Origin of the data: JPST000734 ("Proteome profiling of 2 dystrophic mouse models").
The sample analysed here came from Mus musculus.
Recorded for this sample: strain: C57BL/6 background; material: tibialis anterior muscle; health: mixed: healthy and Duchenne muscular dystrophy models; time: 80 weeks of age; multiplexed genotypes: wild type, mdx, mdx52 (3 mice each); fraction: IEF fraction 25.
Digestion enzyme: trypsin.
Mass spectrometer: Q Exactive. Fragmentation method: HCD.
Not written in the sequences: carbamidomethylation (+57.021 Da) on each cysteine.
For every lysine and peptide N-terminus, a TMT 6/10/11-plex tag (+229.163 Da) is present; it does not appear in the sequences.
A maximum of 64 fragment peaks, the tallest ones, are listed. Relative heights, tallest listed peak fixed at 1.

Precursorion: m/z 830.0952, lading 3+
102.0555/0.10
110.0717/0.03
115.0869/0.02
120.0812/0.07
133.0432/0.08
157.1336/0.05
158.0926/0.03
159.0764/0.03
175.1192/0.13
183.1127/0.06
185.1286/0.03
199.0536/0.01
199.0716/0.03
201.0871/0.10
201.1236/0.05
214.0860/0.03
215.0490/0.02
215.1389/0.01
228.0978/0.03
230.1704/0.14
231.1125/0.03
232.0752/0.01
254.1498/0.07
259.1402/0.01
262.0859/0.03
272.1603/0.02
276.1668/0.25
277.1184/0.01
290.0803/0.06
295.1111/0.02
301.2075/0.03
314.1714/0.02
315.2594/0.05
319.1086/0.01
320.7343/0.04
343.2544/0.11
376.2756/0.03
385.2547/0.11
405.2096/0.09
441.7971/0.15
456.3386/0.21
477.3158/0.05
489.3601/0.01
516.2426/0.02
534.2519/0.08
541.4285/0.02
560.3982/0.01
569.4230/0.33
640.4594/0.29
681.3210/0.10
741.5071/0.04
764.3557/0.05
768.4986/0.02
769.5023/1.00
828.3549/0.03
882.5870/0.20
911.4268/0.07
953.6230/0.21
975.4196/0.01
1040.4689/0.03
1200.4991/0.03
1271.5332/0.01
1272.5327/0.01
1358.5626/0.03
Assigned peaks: imm(E) 102.06, imm(F) 120.08, imm(C(cam)) 133.04, int IA-CO 157.13, y1-NH3 158.09, int SA 159.08, y1 175.12, int IS-H2O 183.11, int IA 185.13, int AE 201.09, int IS 201.12, intact tag 230.17, int AC 232.08, int AIS-H2O 254.15, y2-NH3 259.14, int CE-CO 262.09, int AIS 272.16, y2 276.17, int EF 277.12, int CE 290.08, int FM(+15.99) 295.11, int IAE 314.17, a1 315.26, int SAC 319.11, b1 343.25, y3 405.21, b2 456.34, y4-H2O 516.24, y4 534.25, a3 541.43, b3 569.42, b4 640.46, y5 681.32, a5 741.51, y6-CH4SO 764.36, b5 769.50, y6 828.35, b6 882.59, y7-CH4SO 911.43, b7 953.62, y7 975.42, y8-CH4SO 1040.47, y9-CH4SO 1200.50, y10-CH4SO 1271.53, y10-CH4SO 13C 1272.53, y11-CH4SO 1358.56
Proposed peptide: LLIAELAISACEFM(+15.99)FEETR
Assignment confidence: 99%
Calculated mass: 2487.2592 Da
Error: +1.8 ppm
Intensity explained: 87%
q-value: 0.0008
Protein: Long-chain specific acyl-CoA dehydrogenase, mitochondrial (Acadl, P51174)
Residues: 293-311
Species: Mus musculus
Neutral mass: 2487.264 Da
Order taken from the database: I8-E12